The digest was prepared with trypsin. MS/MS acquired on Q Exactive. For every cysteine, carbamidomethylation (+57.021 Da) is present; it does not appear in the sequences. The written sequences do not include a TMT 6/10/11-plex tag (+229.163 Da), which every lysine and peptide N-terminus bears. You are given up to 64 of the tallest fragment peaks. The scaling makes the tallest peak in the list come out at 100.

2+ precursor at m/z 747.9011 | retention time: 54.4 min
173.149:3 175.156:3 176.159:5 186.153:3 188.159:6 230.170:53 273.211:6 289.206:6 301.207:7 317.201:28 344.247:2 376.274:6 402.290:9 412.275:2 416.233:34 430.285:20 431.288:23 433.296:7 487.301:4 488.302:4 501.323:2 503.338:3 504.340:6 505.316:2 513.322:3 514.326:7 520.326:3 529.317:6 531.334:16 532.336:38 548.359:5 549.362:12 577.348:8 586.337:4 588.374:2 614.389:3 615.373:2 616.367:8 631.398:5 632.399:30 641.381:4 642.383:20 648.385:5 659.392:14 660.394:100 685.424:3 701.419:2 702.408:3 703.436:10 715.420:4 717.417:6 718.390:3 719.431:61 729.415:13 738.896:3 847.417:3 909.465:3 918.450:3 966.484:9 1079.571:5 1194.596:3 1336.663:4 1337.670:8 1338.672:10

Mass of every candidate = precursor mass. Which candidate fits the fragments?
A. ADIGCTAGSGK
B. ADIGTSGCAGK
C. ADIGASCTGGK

ADIGCTAGSGK, listed as A. Matched b and y ions by option: 15 for A, 11 for B and 10 for C.

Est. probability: 99%
Matched peaks:
whole tag	230.170
b(2)	416.233
y(8)	966.484
y(4)	577.348
b(1)	301.207
y(2)	433.296
a(1)	273.211
b(3)	529.317
y(1)	376.274
y(5)	648.385
y(9)	1079.571
b(4)	586.337
precursor-H2O²⁺	738.896
b(7)	918.450
y(3)	520.326
b(6)	847.417
y(10)	1194.596
y(7)	909.465
a(3)	501.323